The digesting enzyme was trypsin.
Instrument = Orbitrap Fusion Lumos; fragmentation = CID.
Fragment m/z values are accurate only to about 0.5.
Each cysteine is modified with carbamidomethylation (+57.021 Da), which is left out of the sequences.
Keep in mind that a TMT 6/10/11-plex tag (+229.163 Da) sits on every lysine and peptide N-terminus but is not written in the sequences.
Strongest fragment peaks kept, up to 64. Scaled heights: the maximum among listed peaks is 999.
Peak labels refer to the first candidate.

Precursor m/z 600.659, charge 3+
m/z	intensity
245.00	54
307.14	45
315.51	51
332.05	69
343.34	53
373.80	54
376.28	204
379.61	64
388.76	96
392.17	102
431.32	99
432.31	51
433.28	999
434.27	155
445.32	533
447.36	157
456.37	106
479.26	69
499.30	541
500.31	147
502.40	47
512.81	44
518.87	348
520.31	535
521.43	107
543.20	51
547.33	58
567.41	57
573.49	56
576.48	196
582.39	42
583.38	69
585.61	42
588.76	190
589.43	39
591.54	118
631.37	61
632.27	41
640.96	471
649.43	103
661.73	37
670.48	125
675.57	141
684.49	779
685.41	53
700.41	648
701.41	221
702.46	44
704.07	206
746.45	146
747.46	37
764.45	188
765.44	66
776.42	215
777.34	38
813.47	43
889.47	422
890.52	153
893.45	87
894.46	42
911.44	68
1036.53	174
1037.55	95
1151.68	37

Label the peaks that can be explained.
343.34 → b1
376.28 → y1
388.76 → b5^2
433.28 → y2
434.27 → y2 iso1
445.32 → b6^2
447.36 → y6-18^2
456.37 → y6^2
502.40 → y3-18
512.81 → y7^2
518.87 → b7^2
520.31 → y3
521.43 → y3 iso1
547.33 → b3
567.41 → b8-18^2
576.48 → b8^2
640.96 → b9^2
649.43 → y4
675.57 → b10-18^2
684.49 → b10^2
704.07 → b11-18^2
746.45 → y5-18
747.46 → y5-18 iso1
764.45 → y5
765.44 → y5 iso1
776.42 → b5
777.34 → b5 iso1
889.47 → b6
890.52 → b6 iso1
893.45 → y6-18
911.44 → y6
1036.53 → b7
1037.55 → b7 iso1
1151.68 → b8

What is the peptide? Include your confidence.
LGM(ox)TQIFDESGK [99%]

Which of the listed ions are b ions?
b1, b3, b5, b6, b7, b8, b9 and b10.

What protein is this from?
Large ribosomal subunit protein uL3 (rplC, Q31L07), residues 10 to 21.

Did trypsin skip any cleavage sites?
There are none.